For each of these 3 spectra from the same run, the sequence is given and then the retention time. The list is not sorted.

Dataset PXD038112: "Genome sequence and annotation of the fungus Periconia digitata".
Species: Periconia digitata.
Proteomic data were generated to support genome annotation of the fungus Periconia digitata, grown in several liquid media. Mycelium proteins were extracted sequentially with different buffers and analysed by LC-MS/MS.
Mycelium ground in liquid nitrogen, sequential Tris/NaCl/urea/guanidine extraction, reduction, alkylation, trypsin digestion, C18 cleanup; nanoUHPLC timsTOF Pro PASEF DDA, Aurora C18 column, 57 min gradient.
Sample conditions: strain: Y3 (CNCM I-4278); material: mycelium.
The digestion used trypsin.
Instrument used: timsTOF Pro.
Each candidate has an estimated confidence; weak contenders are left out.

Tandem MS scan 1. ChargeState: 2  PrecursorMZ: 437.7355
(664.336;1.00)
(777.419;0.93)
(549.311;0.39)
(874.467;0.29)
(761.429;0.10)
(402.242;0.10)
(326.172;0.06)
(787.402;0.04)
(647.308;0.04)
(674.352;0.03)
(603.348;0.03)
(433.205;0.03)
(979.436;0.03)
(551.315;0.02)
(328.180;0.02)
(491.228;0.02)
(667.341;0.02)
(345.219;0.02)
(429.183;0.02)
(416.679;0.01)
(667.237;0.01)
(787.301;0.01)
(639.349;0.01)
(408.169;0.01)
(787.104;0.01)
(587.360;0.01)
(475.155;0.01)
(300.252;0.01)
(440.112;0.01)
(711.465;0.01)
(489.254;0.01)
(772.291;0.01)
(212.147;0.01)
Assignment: PLDFGIGR
Chance of being right: 99%
Alternative assignments: none
Labelled peaks: b3+ 326.17, y3+ 345.22, y4+ 402.24, int(LDFG) 433.21, y5+ 549.31, y6-NH3+ 647.31, y6+ 664.34, y7+ 777.42, precursor+ 874.47
Retention time: 27.9 min

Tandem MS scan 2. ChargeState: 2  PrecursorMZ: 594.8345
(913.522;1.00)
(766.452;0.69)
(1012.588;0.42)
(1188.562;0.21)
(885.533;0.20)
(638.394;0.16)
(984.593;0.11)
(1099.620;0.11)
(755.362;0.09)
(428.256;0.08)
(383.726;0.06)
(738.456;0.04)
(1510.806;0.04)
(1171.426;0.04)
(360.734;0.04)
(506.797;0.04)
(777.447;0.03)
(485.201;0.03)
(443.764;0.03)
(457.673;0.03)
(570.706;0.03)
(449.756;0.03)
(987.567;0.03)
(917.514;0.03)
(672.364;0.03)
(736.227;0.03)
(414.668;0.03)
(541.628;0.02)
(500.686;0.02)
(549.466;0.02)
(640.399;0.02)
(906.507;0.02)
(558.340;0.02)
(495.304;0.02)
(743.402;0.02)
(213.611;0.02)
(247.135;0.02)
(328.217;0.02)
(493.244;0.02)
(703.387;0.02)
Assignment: SALRPLQFVSA
Chance of being right: 99%
Alternative assignments: none
Labelled peaks: b7++ 383.73, b4+ 428.26, int(RPLQ) 495.30, b9++ 506.80, b6+ 638.39, int(PLQFVS) 672.36, a7+ 738.46, y7-H2O+ 743.40, b7+ 766.45, b8+ 913.52, y8+ 917.51, a9+ 984.59, b9+ 1012.59, b10+ 1099.62
Retention time: 30.9 min

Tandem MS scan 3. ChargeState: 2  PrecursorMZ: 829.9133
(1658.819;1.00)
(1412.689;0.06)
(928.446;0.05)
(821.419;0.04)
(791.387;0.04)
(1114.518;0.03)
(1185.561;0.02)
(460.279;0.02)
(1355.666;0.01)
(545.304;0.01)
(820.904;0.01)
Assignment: FVGGLAWHTDDATLR
Chance of being right: 99%
Alternative assignments: none
Labelled peaks: b6+ 545.30, y7+ 791.39, precursor-H2O++ 820.90, y8+ 928.45, y9+ 1114.52, y10+ 1185.56, y12+ 1355.67, y13+ 1412.69, precursor+ 1658.82
Retention time: 28.9 min